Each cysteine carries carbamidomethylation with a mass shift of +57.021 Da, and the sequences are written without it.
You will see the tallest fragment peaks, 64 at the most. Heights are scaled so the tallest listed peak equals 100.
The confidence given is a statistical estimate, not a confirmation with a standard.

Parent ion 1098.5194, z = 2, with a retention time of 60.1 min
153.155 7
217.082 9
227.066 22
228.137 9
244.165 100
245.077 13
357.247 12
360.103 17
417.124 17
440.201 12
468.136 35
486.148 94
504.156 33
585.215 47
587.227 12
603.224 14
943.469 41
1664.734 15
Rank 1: [Acetyl]-DSDGSVVQFLYGEDGLDIPK 0.40
Neutral mass: 2195.024 Da
Labelled peaks: 244.165 y2, 357.247 y3, 943.469 y9, 245.077 b2, 360.103 b3, 417.124 b4, 504.156 b5, 603.224 b6, 227.066 b2-H2O, 486.148 b5-H2O, 585.215 b6-H2O, 217.082 a2

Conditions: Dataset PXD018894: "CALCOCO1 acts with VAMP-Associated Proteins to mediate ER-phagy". The material is from Homo sapiens. Sample conditions: strain: Flp-In T-REx HEK293; material: cell lysate; genotype: stable expression of EGFP-CALCOCO1; treatment: bait: EGFP-CALCOCO1; extract: GFP immunoprecipitate. Enzymatic digestion was performed using trypsin. Tandem mass spectra were obtained on Q Exactive by means of HCD fragmentation.